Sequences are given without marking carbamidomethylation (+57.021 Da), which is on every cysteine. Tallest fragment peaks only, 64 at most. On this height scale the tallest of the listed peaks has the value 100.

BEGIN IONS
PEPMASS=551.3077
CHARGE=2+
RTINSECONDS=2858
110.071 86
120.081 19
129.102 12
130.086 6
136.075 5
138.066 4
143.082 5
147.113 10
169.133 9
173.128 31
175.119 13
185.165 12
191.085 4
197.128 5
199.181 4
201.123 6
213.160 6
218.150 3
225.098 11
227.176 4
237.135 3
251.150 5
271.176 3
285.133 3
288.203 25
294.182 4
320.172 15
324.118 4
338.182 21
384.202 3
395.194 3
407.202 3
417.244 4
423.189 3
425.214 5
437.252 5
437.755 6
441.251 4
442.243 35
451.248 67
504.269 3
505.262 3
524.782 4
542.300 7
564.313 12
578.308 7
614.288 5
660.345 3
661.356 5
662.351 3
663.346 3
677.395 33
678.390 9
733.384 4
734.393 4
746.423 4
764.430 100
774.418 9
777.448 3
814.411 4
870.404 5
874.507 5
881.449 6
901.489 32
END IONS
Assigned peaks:
  110.071 H immonium
  120.081 F immonium
  173.128 a2
  175.119 y1
  201.123 b2
  225.098 HS internal
  251.150 LH internal
  271.176 y2-NH3
  288.203 y2
  320.172 b3-H2O
  338.182 b3
  407.202 b4-H2O
  417.244 y3
  425.214 b4
  442.243 y7-H2O++
  451.248 y7++
  542.300 precursor-H2O++
  564.313 y4
  677.395 y5
  746.423 y6-H2O
  764.430 y6
  814.411 b7
  901.489 y7
Suggested sequence: SLHSLFELR, 99%
Modifications: none; Theoretical neutral mass: 1100.5978 Da; Share of listed intensity explained: 72%; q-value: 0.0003; Precursor neutral mass: 1100.601 Da; Stretches of unproven order: S1-L2

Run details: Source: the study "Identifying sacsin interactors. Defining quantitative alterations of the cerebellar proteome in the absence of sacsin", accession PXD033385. Species in the dataset: Homo sapiens and Mus musculus. Digestion: trypsin. The peptide ions were fragmented by HCD.